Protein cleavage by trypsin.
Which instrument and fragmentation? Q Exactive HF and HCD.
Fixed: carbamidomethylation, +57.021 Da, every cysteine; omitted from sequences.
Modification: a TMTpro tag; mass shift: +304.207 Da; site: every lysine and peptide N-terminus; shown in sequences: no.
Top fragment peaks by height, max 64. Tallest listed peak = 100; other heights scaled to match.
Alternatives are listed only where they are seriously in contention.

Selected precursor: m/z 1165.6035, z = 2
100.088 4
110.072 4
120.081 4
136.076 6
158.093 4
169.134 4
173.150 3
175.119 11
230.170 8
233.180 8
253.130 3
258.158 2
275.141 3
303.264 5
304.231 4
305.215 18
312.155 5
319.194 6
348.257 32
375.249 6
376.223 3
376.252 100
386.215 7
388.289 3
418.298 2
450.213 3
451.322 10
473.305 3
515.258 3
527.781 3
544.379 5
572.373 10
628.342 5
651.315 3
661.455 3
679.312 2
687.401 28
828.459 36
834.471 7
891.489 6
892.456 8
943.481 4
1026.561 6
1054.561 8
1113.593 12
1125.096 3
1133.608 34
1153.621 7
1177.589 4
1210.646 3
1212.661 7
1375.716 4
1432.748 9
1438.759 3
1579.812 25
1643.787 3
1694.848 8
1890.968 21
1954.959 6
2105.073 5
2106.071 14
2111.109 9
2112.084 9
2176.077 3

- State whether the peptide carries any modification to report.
  Reportable modification: yes; oxidation on M17.

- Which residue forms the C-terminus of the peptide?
  R, that is, arginine.

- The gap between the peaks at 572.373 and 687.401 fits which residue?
  The spacing comes out at 115.028. That corresponds to aspartate (D), residue mass 115.027.

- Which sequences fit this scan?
  APVDFGYVGIDSILEQM(+15.99)R 99%

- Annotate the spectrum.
  y1: 175.119
y3: 450.213
y7: 892.456
y10: 1177.589
y17: 1954.959
b1: 376.252
b2: 473.305
b3: 572.373
b4: 687.401
b5: 834.471
b6: 891.489
b7: 1054.561
b8: 1153.621
b9: 1210.646
b11: 1438.759
y1-NH3: 158.093
y2-CH4SO: 258.158
y3-CH4SO: 386.215
y4-CH4SO: 515.258
y5-CH4SO: 628.342
y7-CH4SO: 828.459
y8-CH4SO: 943.481
y10-CH4SO: 1113.593
y11-CH4SO: 1212.661
y12-CH4SO: 1375.716
y13-CH4SO: 1432.748
y14-CH4SO: 1579.812
y15-CH4SO: 1694.848
y17-CH4SO: 1890.968
a1: 348.257
a3: 544.379
a7: 1026.561
parent-CH4SO^2: 1133.608
int. PVD: 312.155
int. PVDFGY: 679.312
imm F: 120.081
imm Y: 136.076
cleaved tag: 305.215

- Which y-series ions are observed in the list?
  y1, y3, y7, y10 and y17.